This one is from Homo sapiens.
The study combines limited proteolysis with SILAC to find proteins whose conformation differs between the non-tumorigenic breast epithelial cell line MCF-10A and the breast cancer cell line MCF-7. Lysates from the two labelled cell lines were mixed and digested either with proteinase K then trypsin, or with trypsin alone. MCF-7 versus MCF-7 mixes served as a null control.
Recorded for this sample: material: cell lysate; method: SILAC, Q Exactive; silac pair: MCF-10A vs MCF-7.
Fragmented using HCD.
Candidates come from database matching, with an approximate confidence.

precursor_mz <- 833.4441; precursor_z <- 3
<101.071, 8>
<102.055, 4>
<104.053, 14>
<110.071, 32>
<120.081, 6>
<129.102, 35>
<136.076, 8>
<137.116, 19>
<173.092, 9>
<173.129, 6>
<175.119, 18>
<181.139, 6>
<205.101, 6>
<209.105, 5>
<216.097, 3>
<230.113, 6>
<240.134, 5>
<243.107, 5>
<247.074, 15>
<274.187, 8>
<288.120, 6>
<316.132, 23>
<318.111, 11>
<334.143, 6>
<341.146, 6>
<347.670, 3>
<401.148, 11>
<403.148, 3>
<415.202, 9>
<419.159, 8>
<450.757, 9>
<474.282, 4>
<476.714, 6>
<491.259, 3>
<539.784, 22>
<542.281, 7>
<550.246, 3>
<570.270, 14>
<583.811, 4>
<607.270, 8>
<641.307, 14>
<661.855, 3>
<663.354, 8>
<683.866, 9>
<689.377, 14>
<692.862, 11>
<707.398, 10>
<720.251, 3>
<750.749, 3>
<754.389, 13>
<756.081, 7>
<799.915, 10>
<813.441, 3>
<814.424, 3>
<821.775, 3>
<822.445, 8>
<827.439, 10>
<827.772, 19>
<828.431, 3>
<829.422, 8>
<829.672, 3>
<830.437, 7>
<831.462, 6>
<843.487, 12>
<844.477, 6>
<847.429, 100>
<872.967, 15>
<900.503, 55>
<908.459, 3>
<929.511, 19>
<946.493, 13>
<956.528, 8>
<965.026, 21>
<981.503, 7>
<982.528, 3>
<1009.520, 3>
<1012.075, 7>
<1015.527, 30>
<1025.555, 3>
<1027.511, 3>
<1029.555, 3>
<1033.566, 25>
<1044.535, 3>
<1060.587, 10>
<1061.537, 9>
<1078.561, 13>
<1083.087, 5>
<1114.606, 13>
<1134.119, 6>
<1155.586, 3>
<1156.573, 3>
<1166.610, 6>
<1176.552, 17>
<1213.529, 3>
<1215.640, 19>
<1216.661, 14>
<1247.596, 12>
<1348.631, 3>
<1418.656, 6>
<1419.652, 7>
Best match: MTTVHAITATQKTVDGPSGKLWR [almost certain]
Modifications: none
Elemental formula: C109H180N32O33S
Monoisotopic mass: 2497.3111 Da
Share of listed intensity explained: 48%
Backbone bonds with an ion: 16 of 22
Source protein: Glyceraldehyde-3-phosphate dehydrogenase (GAPDH, P04406)
Taxon: Homo sapiens
Precursor neutral mass: 2497.310 Da
Order taken from the database: M1-T2, A9-T10, P17-K20, L21-W22
Peak identities:
imm(Q) 101.071
imm(M) 104.053
imm(H) 110.071
int TA 173.092
y1 175.119
a2 205.101
int HA 209.105
int TQ 230.113
b3-H2O 316.132
b3 334.143
b4-H2O 415.202
y8++ 450.757
y3 474.282
b5 570.270
b6 641.307
b13-H2O++ 683.866
b13++ 692.862
b7 754.389
y21+++ 756.081
b15++ 799.915
y15-H2O++ 813.441
y15++ 822.445
prec-H2O+++ 827.439
prec-NH3+++ 827.772
b16++ 828.431
y7 843.487
y16++ 872.967
y8 900.503
b9-H2O 908.459
y17++ 929.511
y18-NH3++ 956.528
y18++ 965.026
b10-H2O 1009.520
y9 1015.527
b10 1027.511
y19++ 1033.566
y20++ 1083.087
y10 1114.606
b11 1155.586
y11 1215.640